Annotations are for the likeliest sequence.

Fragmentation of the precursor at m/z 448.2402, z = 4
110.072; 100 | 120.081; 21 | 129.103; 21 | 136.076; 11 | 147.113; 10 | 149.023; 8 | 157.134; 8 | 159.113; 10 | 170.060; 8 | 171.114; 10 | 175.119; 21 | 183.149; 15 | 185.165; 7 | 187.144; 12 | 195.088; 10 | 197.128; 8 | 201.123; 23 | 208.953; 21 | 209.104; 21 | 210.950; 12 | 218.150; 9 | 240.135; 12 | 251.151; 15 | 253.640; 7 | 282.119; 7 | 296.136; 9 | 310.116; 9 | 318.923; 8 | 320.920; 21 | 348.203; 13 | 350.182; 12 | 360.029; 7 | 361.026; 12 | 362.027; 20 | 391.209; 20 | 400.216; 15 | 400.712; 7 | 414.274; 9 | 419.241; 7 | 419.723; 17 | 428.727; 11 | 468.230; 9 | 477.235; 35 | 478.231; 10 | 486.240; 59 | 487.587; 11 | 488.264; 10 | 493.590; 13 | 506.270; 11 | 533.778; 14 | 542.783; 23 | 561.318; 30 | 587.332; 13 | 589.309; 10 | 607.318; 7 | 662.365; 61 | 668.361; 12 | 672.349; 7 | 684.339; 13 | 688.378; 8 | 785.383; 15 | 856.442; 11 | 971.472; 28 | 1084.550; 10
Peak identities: 175.119 y1 +R | 561.318 y4 +LC[+57.0215]L | 662.365 y5 +T | 400.216 y6(2+) +H | 856.442 y7 +G | 428.727 y7(2+) | 971.472 y8 +N[+0.9840] | 486.240 y8(2+) | 1084.550 y9 +I | 542.783 y9(2+) | 493.590 y13(3+) | 607.318 b6 | 391.209 y6-H2O(2+) | 419.723 y7-H2O(2+) | 477.235 y8-H2O(2+) | 533.778 y9-H2O(2+) | 589.309 b6-H2O | 688.378 b7-H2O | 171.114 a2 | 195.088 internal GH | 209.104 internal HA | 251.151 internal LH | 296.136 internal HAS | 310.116 internal N[+0.9840]GH | 348.203 internal PLH | 419.241 internal PLHA | 506.270 internal PLHAS | 110.072 Imm-H
Hits: {"TPLHASVIN[+0.9840]GHTLC[+57.0215]LR": 0.99}
Formula: C77H128N24O23S; Error: +0.7 ppm; Intensity explained: 58%; Bond coverage: 9 of 15; Taxon: Homo sapiens; Precursor neutral mass: 1788.932 Da; Stretches of unproven order: T1-L3, H4-S6, L13-L15

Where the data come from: The sample material stems from Homo sapiens. Sample details: material: peripheral blood mononuclear cells; treatment: inflammatory stimulation plus dexamethasone; extract: cytoplasmic proteins. Protein cleavage by trypsin. Fragmented by HCD.